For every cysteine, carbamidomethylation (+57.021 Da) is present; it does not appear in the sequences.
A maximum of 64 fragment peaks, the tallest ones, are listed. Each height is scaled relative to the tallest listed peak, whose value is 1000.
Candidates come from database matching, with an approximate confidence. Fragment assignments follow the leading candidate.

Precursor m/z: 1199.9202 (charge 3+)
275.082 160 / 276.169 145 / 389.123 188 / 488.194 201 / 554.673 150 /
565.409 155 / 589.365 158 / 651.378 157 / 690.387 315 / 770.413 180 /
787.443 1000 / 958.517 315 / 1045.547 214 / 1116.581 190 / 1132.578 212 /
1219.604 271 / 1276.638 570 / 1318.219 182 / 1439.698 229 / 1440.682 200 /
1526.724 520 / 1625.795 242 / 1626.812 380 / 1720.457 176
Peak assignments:
275.082	int. CN
276.169	y2
389.123	int. CNN
488.194	int. VCNN
690.387	y6
770.413	y7-NH3
787.443	y7
958.517	y9
1045.547	y10
1116.581	b12
1132.578	y11
1219.604	y12
1276.638	y13
1439.698	y14
1526.724	y15
1625.795	y16
1626.812	y16 M+1
Proposed peptide: SAFKGDSGGPLVCNNVAQGIVSYGSSSGNPPAVFTR
Est. probability: 90%
Formula: C155H241N45O52S; Mass error: +1.9 ppm; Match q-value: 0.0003; Source protein: Cathepsin G (Ctsg, P17977); Order not shown by the fragments: S1-V12, C13-I20, G28-N29, P31-F34, T35-R36

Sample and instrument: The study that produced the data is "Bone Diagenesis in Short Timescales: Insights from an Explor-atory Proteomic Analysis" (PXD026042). The sample derives from Rattus rattus. Bone decalcified in 10% formic acid; the insoluble pellet was extracted with guanidine hydrochloride, buffer-exchanged, reduced, alkylated, trypsin-digested and C18-desalted; nanoLC-MS/MS on a Q Exactive Plus with a top-10 DDA method. Experimental condition: material: limb bone; extract: acid-insoluble guanidine hydrochloride extract. Proteins were subjected to digestion with trypsin.